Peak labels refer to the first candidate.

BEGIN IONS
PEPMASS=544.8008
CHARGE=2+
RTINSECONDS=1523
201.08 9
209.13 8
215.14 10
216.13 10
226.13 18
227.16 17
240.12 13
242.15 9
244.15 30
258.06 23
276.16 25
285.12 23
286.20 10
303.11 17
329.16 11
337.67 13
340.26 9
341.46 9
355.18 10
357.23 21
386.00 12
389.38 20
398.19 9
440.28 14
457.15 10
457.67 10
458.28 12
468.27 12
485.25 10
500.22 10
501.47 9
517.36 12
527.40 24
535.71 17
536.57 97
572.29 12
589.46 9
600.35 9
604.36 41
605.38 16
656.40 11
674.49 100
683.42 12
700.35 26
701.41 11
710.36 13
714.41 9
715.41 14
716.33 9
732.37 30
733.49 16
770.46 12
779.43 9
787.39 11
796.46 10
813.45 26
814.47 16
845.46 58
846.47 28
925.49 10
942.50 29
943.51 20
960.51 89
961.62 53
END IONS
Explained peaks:
ion	m/z
y2 +EK	276.16
y3 +L	389.38
y4 +Q	517.36
y5 +S	604.36
y6 +Q	732.37
y7 +I	845.46
y8 +D	960.51
b2 +KD	244.15
b3 +I	357.23
b4 +Q	485.25
b5 +S	572.29
b6 +Q	700.35
b7 +L	813.45
b8 +E	942.50
y6-H2O	714.41
y6-NH3	715.41
b2-H2O	226.13
b3-NH3	340.26
b4-NH3	468.27
b7-NH3	796.46
b8-NH3	925.49
a2	216.13
a3	329.16
prec-H2O++	535.71
y5 isotope	605.38
b6 isotope	701.41
y6 isotope	733.49
b7 isotope	814.47
y7 isotope	846.47
y8 isotope	961.62
Possible peptides:
- KDIQSQLEK, probability 99%
Elemental formula: C46H81N13O17
Precursor error: -0.3 ppm
Intensity explained: 54%
Cleavages seen: 8 of 8
Precursor neutral mass: 1087.587 Da

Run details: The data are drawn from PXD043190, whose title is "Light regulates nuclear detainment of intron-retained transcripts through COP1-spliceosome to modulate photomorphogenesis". In terms of species, the sample is from Arabidopsis thaliana. Recorded for this sample: genotype: DCS6 overexpression (YFP tag); treatment: immunoprecipitation bait DCS6 (YFP tag). The digestion used trypsin. The measurements used Orbitrap Fusion as the mass spectrometer and HCD for fragmentation. Fragments were measured at unit resolution, so match them within 0.5 m/z.